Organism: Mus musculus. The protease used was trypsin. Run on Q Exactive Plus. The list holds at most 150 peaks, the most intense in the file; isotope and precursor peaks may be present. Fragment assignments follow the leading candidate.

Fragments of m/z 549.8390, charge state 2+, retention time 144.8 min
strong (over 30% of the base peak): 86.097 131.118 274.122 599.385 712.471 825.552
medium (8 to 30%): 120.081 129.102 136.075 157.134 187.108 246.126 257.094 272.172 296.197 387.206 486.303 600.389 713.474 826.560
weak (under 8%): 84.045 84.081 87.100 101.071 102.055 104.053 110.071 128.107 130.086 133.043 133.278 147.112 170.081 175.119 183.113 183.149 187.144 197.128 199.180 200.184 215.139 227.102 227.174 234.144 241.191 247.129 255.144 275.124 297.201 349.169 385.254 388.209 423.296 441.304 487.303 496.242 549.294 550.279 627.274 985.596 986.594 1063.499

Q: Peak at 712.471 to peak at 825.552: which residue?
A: Difference 113.081, in line with leucine or isoleucine (L/I) (residue mass 113.084).

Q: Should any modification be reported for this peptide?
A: Yes, the following: carbamidomethylation on C2.

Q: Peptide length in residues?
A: It contains 9 residues.

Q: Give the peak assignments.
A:
y1+ 175.119
y2+ 272.172
y3+ 385.254
y4+ 486.303
y5+ 599.385
y6+ 712.471
y7+ 825.552
b2+ 274.122
b3+ 387.206
y2-NH3+ 255.144
a2+ 246.126
int(LT-CO) 187.144
int(LT-H2O) 197.128
int(LL-CO) 199.180
int(LT) 215.139
int(LL) 227.174
int(LLLT) 441.304
L/I immonium 86.097
C(cam) immonium 133.043
L/I immonium 13C 87.100
int(LL-CO) 13C 200.184
a2+ 13C 247.129
b2+ 13C 275.124
b3+ 13C 388.209
y4+ 13C 487.303
y5+ 13C 600.389
y6+ 13C 713.474
y7+ 13C 826.560

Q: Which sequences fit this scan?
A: LC(cam)LLLTLPR
Confidence: 99%

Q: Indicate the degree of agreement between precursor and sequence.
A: Calc. m/z 549.8388, error +0.3 ppm.

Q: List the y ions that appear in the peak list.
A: y1, y2, y3, y4, y5, y6 and y7.